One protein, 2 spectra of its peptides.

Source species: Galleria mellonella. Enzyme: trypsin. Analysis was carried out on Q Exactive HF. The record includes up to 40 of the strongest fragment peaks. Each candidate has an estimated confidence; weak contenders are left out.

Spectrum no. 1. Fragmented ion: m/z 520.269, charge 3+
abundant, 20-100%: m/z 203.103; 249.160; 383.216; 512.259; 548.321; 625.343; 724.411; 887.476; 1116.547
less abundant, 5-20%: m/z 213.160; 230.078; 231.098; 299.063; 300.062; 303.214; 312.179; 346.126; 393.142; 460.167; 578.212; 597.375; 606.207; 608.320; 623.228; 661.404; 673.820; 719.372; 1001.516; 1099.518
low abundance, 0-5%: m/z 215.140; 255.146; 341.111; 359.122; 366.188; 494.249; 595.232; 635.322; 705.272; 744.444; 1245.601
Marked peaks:
312.179  y2
383.216  y3
512.259  y4
625.343  y5
724.411  y6
887.476  y7
1001.516  y8
1116.547  y9
673.820  y11++
213.160  b2
366.188  y3-NH3
494.249  y4-H2O
608.320  y5-NH3
1099.518  y9-NH3
203.103  int(TE-CO)
215.140  int(IT)
230.078  int(DN)
231.098  int(TE)
341.111  int(EDN-H2O)
346.126  int(TED)
359.122  int(EDN)
393.142  int(DNY)
460.167  int(TEDN)
Likeliest peptide: VITEDNYVLEAHR
Match confidence: 0.99

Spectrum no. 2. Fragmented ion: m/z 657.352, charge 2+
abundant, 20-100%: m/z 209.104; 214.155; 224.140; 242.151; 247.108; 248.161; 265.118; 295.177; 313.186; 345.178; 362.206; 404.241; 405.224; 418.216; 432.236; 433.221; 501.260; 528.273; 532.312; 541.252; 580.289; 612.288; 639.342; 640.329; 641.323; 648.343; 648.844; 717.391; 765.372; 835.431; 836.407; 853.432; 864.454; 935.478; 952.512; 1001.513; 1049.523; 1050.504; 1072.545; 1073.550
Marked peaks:
248.161  y2
362.206  y3
532.312  y5
717.391  y7
864.454  y8
1001.513  y9
501.260  y9++
1072.545  y10
242.151  b2
313.186  b3
853.432  b8
952.512  b9
345.178  y3-NH3
528.273  y10-NH3++
224.140  b2-H2O
295.177  b3-H2O
432.236  b4-H2O
433.221  b4-NH3
580.289  b5-NH3
765.372  b7-NH3
835.431  b8-H2O
836.407  b8-NH3
418.216  b8-H2O++
935.478  b9-NH3
1049.523  b10-NH3
214.155  a2
648.343  parent-H2O++
648.844  parent-NH3++
209.104  int(AH)
1073.550  y10 isotope
Likeliest peptide: QLAHFGQAVNTK
Match confidence: 0.99

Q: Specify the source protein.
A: Lipase (LOC113514771, A0A6J1WJA5).

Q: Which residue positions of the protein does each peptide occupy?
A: VITEDNYVLEAHR (64-76), QLAHFGQAVNTK (307-318).

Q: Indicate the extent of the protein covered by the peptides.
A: Together they cover 25 out of 419 residues (6%).